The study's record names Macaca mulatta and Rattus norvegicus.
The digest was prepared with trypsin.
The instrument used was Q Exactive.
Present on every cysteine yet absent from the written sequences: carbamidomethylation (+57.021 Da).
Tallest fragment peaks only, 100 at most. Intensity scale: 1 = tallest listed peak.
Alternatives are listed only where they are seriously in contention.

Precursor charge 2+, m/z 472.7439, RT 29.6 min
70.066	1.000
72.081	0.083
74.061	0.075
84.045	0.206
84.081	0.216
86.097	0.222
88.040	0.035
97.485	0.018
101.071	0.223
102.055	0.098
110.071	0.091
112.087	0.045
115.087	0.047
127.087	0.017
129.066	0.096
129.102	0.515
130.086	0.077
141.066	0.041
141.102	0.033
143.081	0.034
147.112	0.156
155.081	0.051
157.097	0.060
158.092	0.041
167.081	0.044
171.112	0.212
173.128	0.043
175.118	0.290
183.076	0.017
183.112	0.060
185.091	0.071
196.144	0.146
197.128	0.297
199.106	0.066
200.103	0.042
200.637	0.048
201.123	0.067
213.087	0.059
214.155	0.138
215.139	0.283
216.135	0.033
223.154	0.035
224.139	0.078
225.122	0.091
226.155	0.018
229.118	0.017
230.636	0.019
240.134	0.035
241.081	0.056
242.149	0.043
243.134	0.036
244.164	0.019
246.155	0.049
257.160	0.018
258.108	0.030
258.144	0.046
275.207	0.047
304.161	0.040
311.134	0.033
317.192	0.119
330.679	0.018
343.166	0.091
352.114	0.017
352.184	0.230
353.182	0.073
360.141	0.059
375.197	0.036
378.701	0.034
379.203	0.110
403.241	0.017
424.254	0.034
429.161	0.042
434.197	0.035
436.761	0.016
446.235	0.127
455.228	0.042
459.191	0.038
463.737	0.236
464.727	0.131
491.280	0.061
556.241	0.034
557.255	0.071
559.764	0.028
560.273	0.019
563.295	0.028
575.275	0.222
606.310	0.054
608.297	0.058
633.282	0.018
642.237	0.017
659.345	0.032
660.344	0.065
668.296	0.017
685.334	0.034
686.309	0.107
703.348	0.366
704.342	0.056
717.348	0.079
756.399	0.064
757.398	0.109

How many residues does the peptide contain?
8 residues.

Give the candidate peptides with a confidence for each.
QLQEEAAR, 0.99

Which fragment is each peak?
175.118,y1 +R
246.155,y2 +A
317.192,y3 +A
446.235,y4 +E
575.275,y5 +E
242.149,b2 +QL
158.092,y1-NH3
686.309,y6-NH3
343.166,y6-H2O++
224.139,b2-H2O
225.122,b2-NH3
353.182,b3-NH3
101.071,a1
214.155,a2
463.737,prec-H2O++
84.045,Imm-E-H2O
86.097,Imm-L/I
102.055,Imm-E
112.087,Imm-R-NH3

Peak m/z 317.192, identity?
The m/z 317.192 peak is y3, meaning the last 3 residues (AAR), charge 1+.